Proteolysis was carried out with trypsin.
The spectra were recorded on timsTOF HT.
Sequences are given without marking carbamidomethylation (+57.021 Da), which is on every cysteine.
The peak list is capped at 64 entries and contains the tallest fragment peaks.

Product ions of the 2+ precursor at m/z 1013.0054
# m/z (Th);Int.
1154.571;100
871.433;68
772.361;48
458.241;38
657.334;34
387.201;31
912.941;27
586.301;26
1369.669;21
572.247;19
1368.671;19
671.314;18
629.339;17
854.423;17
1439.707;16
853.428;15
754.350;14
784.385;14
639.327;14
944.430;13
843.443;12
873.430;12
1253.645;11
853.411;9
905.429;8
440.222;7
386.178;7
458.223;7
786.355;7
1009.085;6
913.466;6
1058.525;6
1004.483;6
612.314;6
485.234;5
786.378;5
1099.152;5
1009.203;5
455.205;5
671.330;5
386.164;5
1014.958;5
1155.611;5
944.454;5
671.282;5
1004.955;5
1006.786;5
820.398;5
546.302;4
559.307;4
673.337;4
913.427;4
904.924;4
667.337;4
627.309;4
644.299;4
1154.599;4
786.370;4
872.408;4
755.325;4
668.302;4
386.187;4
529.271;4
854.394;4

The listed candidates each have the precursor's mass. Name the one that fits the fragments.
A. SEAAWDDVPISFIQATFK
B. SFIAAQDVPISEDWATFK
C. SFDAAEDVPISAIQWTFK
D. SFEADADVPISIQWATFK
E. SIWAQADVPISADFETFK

E = SIWAQADVPISADFETFK. Looking at matched b and y ions, we get 0 for A, 0 for B, 0 for C, 0 for D and 16 for E.

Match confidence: 99%
Ion assignments: int AQAD (386.164); b3 (387.201); b4-H2O (440.222); b4 (458.241); y9++ (529.271); b5 (586.301); a6 (629.339); b6-H2O (639.327); b6 (657.334); y5 (671.330); b7-H2O (754.350); b7-NH3 (755.325); b7 (772.361); y14++ (784.385); y6 (786.370); b8-H2O (853.428); b8-NH3 (854.394); b8 (871.433); y16++ (912.941); y8 (944.430); parent-NH3++ (1004.483); y10 (1154.571); y11 (1253.645); y12 (1368.671); y12 M+1 (1369.669); y13 (1439.707)